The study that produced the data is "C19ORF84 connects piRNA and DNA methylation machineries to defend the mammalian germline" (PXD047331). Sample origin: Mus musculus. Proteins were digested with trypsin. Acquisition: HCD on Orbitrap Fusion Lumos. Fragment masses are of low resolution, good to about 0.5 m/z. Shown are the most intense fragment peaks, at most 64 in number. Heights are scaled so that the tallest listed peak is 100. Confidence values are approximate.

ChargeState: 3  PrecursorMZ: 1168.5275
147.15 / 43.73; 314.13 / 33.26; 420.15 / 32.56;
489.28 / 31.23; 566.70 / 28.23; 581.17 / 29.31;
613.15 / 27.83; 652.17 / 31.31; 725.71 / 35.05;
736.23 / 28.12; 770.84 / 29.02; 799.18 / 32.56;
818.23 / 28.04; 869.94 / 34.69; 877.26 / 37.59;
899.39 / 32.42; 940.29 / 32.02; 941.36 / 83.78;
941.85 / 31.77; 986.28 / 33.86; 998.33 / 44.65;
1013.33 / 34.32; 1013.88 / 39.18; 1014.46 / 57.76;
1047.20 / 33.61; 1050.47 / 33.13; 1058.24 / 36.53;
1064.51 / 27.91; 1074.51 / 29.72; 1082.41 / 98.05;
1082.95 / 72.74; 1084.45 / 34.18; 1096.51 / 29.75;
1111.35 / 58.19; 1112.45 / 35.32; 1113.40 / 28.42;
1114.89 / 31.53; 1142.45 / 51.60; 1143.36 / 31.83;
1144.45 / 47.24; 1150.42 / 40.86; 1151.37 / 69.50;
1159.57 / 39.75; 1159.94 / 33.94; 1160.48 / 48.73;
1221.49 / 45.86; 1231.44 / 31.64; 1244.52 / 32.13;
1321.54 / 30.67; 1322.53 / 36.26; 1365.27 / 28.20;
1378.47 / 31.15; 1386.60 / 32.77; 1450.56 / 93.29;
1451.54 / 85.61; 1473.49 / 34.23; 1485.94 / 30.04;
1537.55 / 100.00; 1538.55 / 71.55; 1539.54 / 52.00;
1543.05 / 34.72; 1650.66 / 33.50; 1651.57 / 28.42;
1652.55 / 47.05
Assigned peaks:
mz,ion
1537.55,y14
1450.56,y13
1451.54,y13 iso1
1538.55,y14 iso1
1111.35,y10
1142.45,y21(2+)
1221.49,b12
998.33,y9
147.15,y1
1150.42,b11
1013.88,y18(2+)
877.26,b8
1112.45,y10 iso1
1650.66,y15 or b31(2+)
799.18,y7
1244.52,b24-H2O(2+)
1378.47,y26(2+)
566.70,b11-H2O(2+)
613.15,y11(2+)
Putative IDs: {"M(+15.99)NDDGTVQSSVAVGTPDYISPEILQAM(+31.99)EDGMGK": "less likely", "M(+15.99)NDDGTVQSSVAVGTPDYISPEILQAMEDGM(+31.99)GK": "less likely"}
The peaks do not settle the modification site.
Observed mass: 3502.561 Da